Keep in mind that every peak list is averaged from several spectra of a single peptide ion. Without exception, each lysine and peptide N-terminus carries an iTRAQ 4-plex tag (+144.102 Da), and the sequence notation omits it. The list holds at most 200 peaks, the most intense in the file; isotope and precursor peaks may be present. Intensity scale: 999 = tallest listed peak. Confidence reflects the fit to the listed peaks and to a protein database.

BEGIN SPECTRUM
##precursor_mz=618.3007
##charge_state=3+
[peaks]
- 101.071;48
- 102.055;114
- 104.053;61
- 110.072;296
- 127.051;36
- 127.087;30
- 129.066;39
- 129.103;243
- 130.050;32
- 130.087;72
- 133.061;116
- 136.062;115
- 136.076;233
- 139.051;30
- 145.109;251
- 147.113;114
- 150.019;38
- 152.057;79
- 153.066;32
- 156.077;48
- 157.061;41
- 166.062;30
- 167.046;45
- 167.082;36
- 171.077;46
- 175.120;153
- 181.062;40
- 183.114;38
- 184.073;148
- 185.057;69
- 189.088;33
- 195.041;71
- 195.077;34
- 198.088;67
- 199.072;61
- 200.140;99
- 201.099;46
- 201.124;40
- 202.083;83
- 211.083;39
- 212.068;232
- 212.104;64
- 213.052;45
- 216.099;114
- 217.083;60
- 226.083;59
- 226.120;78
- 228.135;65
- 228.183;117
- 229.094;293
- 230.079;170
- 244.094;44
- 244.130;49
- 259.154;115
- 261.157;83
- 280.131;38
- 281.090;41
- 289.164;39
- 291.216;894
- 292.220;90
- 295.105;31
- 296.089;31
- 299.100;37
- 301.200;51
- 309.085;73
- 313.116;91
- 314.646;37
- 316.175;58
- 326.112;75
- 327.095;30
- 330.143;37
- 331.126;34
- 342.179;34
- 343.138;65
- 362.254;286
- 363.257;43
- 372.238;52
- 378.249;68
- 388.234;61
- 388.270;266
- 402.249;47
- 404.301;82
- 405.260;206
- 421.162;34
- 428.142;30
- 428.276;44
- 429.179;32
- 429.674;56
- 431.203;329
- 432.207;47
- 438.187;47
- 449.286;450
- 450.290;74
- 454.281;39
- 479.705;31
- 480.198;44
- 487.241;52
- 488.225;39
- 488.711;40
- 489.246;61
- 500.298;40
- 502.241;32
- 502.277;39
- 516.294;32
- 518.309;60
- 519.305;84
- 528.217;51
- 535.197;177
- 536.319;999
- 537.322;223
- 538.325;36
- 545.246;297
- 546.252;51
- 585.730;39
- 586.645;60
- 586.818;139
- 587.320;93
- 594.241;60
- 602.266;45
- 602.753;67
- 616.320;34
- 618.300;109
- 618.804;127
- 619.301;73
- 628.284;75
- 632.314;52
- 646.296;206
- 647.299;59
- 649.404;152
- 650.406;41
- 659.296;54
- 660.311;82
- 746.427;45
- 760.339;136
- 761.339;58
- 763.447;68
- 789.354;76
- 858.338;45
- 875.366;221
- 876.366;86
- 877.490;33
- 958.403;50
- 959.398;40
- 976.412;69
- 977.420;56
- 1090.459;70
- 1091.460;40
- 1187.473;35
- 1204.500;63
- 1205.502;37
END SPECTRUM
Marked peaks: [(291.216, "y1 +K"), (362.254, "y2 +A"), (449.286, "y3 +S"), (536.319, "y4 +S"), (649.404, "y5 +L"), (763.447, "y6 +N"), (877.490, "y7 +N"), (316.175, "b2 +GN"), (431.203, "b3 +D"), (545.246, "b4 +N"), (646.296, "b5 +T"), (760.339, "b6 +N"), (875.366, "b7 +D"), (976.412, "b8 +T"), (1090.459, "b9 +N"), (1204.500, "b10 +N"), (518.309, "y4-18"), (746.427, "y6-17"), (528.217, "b4-17"), (628.284, "b5-18"), (858.338, "b7-17"), (958.403, "b8-18"), (1187.473, "b10-17"), (618.300, "parent^3"), (183.114, "internal-LS-18"), (189.088, "internal-DT-28"), (198.088, "internal-NT-18"), (199.072, "internal-DT-18"), (200.140, "internal-NL-28"), (201.099, "internal-NN-28"), (201.124, "internal-LS"), (202.083, "internal-ND-28"), (216.099, "internal-NT"), (217.083, "internal-DT"), (228.135, "internal-NL"), (229.094, "internal-NN"), (230.079, "internal-ND"), (313.116, "internal-DNT-18"), (330.143, "internal-NTN"), (331.126, "internal-DNT"), (342.179, "internal-NNL"), (145.109, "whole tag"), (292.220, "y1 iso1"), (363.257, "y2 iso1"), (432.207, "b3 iso1"), (450.290, "y3 iso1"), (537.322, "y4 iso1"), (538.325, "y4 iso2"), (546.252, "b4 iso1"), (647.299, "b5 iso1"), (650.406, "y5 iso1"), (761.339, "b6 iso1"), (876.366, "b7 iso1"), (959.398, "b8-18 iso1"), (977.420, "b8 iso1"), (1091.460, "b9 iso1"), (1205.502, "b10 iso1")]
Candidate sequences: {"GNDNTNDTNNLSSAK": 0.99}
Modified residues: only the fixed ones; Elemental formula: C67[13C]6H121N23[15N]2O31; Monoisotopic mass: 1851.8802 Da; Share of listed intensity explained: 52%; Cleavages seen: 13 of 14

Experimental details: The sample derives from Plasmodium falciparum. Precursors were fragmented using HCD.